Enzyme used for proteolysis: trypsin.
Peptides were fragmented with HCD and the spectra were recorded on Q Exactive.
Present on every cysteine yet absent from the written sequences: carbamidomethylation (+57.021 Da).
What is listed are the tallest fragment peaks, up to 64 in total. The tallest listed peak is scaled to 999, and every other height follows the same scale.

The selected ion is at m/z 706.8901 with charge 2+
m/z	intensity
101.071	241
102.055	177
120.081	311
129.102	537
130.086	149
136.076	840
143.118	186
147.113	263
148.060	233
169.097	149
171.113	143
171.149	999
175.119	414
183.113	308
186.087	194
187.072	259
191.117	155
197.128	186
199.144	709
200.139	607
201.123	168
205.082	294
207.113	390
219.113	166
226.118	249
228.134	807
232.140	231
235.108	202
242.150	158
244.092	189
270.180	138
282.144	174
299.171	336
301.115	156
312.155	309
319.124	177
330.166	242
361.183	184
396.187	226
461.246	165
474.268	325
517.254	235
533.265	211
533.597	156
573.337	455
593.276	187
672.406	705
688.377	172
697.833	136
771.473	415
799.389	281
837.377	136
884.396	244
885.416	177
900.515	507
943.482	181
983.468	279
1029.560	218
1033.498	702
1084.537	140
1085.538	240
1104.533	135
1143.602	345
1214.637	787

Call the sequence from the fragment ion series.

Charge 2+ and m/z 706.8901 put the neutral mass of the precursor at 1411.766 Da.

y ions read from the C-terminal end; the starting point is water plus a proton (19.018):
y1 175.119: +156.101 = R
y2 232.140: +57.021 = G
y3 361.183: +129.043 = E
y4 474.268: +113.085 = L/I
y5 573.337: +99.069 = V
y6 672.406: +99.069 = V
y7 771.473: +99.067 = V
y8 900.515: +129.042 = E
y9 1029.560: +129.045 = E
y10 1143.602: +114.042 = N
y11 1214.637: +71.035 = A
Step from the last y ion to MH+: 198.14 = tentatively V + V

Reading from the N-terminal end, the b series starts at a proton (1.007):
b2 199.144: +198.137 = tentatively V + V
b3 270.180: +71.036 = A

Combined: (198.137 Da)ANEEVVVLEGR. These steps give only the mass of each gap. Mass does not tell L from I, so L stands for either.

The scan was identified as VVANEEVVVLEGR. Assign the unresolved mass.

The gap of 198.137 is VV, calculated 198.137.
The whole peptide comes to 1411.767 Da, against 1411.766 measured.

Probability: 99%
Fragment assignments: a2 171.15, y11 1214.64, b2 199.14, y6 672.41, y8 900.52, y5 573.34, y7 771.47, y1 175.12, y10 1143.60, y4 474.27, y2 232.14, y9 1029.56, y3 361.18, imm(E) 102.06, b3 270.18